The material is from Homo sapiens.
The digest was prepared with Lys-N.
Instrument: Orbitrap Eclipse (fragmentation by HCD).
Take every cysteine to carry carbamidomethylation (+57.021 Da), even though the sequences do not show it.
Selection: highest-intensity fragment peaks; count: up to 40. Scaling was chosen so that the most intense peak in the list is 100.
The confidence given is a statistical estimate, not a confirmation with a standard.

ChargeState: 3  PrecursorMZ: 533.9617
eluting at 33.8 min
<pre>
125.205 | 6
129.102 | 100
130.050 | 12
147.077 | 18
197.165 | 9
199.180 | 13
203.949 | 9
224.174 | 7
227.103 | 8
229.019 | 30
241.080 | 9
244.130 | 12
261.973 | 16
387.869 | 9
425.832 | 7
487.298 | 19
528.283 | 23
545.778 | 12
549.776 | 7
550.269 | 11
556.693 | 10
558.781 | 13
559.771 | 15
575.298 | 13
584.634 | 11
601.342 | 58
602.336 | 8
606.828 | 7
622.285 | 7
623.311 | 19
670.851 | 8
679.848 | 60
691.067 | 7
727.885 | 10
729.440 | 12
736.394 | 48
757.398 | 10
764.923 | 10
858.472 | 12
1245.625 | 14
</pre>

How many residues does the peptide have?
Residue count: 13.

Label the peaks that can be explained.
679.848: y11++, 601.342: y5, 736.394: y12++, 528.283: parent-NH3+++, 487.298: y4, 623.311: y10++, 147.077: y1, 1245.625: y10, 558.781: y9++, 858.472: y7, 130.050: y1-NH3, 729.440: y6, 550.269: y9-NH3++, 727.885: y12-NH3++, 670.851: b11++, 549.776: y9-H2O++, 224.174: b2-H2O

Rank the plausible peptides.
1. KLLEEEEKNARLQ, 99%

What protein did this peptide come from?
Cytospin-B (SPECC1, Q5M775), residues 752 to 764.

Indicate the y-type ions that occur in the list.
y1, y4, y5, y6, y7, y9, y10, y11 and y12.

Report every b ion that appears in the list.
b11.

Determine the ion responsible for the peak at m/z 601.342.
The signal at m/z 601.342 corresponds to y5, namely the last 5 residues (NARLQ), charge 1+.